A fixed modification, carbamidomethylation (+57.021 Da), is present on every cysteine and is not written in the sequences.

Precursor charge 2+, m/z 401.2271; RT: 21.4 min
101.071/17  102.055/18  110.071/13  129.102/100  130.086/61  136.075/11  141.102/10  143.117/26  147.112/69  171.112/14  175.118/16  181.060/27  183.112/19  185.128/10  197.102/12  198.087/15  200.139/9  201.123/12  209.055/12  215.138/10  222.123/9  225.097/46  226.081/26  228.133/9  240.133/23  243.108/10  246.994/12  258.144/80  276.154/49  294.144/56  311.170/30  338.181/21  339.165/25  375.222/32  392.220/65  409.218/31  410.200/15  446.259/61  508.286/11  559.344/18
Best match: QNIAVEK, near certain, 99%
Matched intensity: 74% | Cleavages seen: 5 of 6 | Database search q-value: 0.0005 | Neutral mass: 800.440 Da
Fragment ions:
129.102	y1-H2O
258.144	y2-H2O
147.112	y1
392.220	parent-H2O^2
446.259	y4
130.086	y1-NH3
276.154	y2
225.097	b2-H2O
375.222	y3
409.218	b4-H2O
226.081	b2-NH3
143.117	internal-AV-CO
339.165	b3-NH3
338.181	b3-H2O
559.344	y5
102.055	imm. E
101.071	a1
410.200	b4-NH3
171.112	internal-AV
508.286	b5-H2O
185.128	internal-IA
243.108	b2
200.139	internal-NI-CO
228.133	internal-NI

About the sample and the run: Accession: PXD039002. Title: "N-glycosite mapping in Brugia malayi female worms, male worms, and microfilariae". The sample derives from Brugia malayi. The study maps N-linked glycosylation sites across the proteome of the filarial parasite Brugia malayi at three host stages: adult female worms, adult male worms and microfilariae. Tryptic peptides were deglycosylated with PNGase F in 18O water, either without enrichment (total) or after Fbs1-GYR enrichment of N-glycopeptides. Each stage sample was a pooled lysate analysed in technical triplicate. Conditions of this sample: material: microfilariae; time: microfilariae; treatment: PNGase F deglycosylation in 18O water; extract: total tryptic peptides (no enrichment). The protein sample was treated with trypsin for digestion. Note that the data were acquired on Q Exactive with HCD fragmentation.